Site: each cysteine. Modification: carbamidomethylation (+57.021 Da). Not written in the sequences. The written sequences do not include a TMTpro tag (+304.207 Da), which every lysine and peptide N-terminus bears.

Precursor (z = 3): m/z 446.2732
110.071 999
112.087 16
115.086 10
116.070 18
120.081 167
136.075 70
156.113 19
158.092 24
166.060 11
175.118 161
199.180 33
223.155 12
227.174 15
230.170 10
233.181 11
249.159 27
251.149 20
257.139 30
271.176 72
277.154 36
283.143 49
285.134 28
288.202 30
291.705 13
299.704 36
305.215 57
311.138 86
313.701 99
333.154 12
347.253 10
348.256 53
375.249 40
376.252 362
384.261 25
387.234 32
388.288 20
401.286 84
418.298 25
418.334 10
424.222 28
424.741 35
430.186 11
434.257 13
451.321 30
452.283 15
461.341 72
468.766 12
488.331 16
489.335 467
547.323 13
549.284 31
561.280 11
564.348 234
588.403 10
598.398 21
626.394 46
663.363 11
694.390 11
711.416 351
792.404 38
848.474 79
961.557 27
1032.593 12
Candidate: ALHFYLIR
Estimated probability: 0.99
Mods: only the fixed ones; Theoretical neutral mass: 1335.7988 Da; Precursor mass error: -0.8 ppm; Matched intensity: 90%; Organism: Homo sapiens; Observed mass: 1335.798 Da
Peaks accounted for: imm H at 110.071, imm R-17 at 112.087, imm F at 120.081, imm Y at 136.075, y1-17 at 158.092, y1 at 175.118, internal LI-28 at 199.180, internal LH-28 at 223.155, internal LI at 227.174, internal YL-28 at 249.159, internal LH at 251.149, internal HF-28 at 257.139, y2-17 at 271.176, internal YL at 277.154, internal FY-28 at 283.143, internal HF at 285.134, y2 at 288.202, intact tag at 305.215, internal FY at 311.138, b3^2 at 313.701, a1 at 348.256, b1 at 376.252, y3-17 at 384.261, b4^2 at 387.234, y3 at 401.286, internal FYL at 424.222, y6^2 at 424.741, a2 at 461.341, b5^2 at 468.766, b2 at 489.335, y4-17 at 547.323, internal LHFY at 561.280, y4 at 564.348, a3 at 598.398, b3 at 626.394, y5-17 at 694.390, y5 at 711.416, y6 at 848.474, y7 at 961.557

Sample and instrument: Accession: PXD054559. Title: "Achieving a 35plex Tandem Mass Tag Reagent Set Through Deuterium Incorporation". Derived from Homo sapiens. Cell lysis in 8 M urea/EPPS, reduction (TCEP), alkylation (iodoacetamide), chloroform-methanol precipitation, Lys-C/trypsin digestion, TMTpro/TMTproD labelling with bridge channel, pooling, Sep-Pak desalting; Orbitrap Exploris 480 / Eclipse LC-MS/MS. Sample conditions: material: cells. The peptides come from proteins digested with trypsin. Fragmentation = HCD.